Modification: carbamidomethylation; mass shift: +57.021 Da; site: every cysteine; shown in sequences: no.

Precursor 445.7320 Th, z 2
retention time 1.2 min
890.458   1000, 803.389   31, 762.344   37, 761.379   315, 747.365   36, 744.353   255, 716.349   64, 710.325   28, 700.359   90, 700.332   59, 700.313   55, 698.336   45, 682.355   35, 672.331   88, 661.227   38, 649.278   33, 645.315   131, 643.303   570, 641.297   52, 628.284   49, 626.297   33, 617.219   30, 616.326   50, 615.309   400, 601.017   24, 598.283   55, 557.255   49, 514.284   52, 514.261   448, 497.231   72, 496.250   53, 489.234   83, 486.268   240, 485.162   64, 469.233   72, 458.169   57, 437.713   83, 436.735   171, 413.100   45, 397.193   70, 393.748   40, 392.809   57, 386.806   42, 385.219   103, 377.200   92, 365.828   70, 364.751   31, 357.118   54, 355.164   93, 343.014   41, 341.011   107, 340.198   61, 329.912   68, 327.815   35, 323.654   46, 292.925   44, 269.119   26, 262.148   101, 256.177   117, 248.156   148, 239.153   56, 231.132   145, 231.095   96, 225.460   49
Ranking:
1. RVEEETK, 90%
Modified residues: none
Monoisotopic mass: 889.4505 Da
Intensity explained: 57%
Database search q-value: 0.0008
From protein: Co-chaperonin GroES (groES, B8H164)
Protein positions: 14-20
Stretches of unproven order: R1-V2
Ions assigned: 231.132 (y2-17); 239.153 (b2-17); 248.156 (y2); 256.177 (b2); 377.200 (y3); 385.219 (b3); 436.735 (parent-18^2); 486.268 (a4); 496.250 (b4-18); 497.231 (b4-17); 514.261 (b4); 615.309 (a5); 643.303 (b5); 716.349 (y6-18); 744.353 (b6); 890.458 (parent)

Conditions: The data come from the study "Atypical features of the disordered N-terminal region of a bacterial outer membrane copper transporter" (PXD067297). Origin (species): Caulobacter vibrioides NA1000. The protease here was trypsin. The instrument in this experiment was timsTOF Pro.